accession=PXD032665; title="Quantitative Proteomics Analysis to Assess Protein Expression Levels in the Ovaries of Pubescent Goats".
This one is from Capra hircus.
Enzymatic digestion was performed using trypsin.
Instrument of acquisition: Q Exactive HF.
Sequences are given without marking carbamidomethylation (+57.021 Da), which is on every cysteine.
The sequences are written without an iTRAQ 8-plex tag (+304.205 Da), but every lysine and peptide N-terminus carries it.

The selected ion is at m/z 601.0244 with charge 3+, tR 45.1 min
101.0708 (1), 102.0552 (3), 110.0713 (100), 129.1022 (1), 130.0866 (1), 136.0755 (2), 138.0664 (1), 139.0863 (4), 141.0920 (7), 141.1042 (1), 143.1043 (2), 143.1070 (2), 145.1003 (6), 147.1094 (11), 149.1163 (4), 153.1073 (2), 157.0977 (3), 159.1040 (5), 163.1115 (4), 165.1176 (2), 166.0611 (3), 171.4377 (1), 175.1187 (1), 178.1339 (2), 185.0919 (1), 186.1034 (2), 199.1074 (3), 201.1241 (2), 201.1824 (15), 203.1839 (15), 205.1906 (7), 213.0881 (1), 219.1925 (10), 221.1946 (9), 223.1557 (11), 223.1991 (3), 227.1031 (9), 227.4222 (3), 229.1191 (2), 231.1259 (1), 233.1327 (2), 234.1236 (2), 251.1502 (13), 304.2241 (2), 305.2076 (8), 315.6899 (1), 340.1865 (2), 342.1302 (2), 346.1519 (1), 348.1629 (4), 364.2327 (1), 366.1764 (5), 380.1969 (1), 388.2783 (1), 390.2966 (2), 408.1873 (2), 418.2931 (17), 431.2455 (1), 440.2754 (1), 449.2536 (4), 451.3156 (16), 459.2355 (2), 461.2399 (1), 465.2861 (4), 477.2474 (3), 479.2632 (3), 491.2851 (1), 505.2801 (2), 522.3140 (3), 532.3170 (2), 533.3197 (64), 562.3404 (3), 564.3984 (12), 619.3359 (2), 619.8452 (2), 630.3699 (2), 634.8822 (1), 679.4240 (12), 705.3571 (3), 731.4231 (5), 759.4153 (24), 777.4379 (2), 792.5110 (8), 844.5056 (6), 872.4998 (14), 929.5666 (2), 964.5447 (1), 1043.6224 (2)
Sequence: LDPELHLDIK
P(correct): 0.99
Formula: C68[13C]14H137N19[15N]2O23
Theoretical neutral mass: 1800.0607 Da
Mass error: -5.2 ppm
Backbone bonds with an ion: 9 of 9
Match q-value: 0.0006
Organism: Capra hircus
Precursor neutral mass: 1800.051 Da
Residues the ladder does not order: none
Fragment annotation: H immonium at 110.07, b2 at 533.32, b4 at 759.42, b1 at 418.29, y1 at 451.32, b5 at 872.50, int LH at 251.15, y2 at 564.40, y3 at 679.42, int LH-CO at 223.16, int PE at 227.10, y4 at 792.51, a5 at 844.51, a4 at 731.42, int HLD at 366.18, y5(2+) at 465.29, int PE-CO at 199.11, E immonium at 102.06, b3 at 630.37, b6(2+) at 505.28, a1 at 390.30, int DPE at 342.13, b8(2+) at 619.34, int PEL at 340.19, y5 at 929.57, int LHL at 364.23